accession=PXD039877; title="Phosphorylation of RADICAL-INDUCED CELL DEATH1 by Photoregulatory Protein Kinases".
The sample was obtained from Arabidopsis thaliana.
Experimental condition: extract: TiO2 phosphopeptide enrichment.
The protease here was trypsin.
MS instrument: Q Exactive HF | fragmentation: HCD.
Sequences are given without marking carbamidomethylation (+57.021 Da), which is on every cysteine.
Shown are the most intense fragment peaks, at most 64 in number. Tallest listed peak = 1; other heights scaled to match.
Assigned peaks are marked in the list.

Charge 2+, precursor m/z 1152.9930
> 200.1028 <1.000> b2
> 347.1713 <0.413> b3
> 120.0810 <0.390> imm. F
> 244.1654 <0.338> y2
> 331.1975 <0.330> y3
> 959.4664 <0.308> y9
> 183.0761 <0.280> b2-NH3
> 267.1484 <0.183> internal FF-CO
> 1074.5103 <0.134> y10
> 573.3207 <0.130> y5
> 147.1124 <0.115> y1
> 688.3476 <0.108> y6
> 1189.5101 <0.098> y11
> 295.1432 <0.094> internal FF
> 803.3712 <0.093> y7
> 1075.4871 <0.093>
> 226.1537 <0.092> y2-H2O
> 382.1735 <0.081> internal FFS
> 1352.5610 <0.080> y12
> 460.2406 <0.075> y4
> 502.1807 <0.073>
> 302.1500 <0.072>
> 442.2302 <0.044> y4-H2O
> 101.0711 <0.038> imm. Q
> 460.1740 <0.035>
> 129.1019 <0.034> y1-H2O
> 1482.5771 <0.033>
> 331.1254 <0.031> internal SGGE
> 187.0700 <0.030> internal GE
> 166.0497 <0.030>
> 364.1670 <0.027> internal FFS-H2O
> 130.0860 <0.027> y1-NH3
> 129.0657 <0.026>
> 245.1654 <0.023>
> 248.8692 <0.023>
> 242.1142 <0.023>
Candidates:
- AQFFSGGEEYDN[Deamidated]GVDDIESPK: 99%
Mods: deamidation on N12
Elemental formula: C100H141N23O40
Share of listed intensity explained: 91%
Backbone bonds with an ion: 13 of 20
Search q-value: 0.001
Neutral mass: 2303.971 Da
Residues whose order the peaks leave open: A1-Q2, F4-E9, G13-V14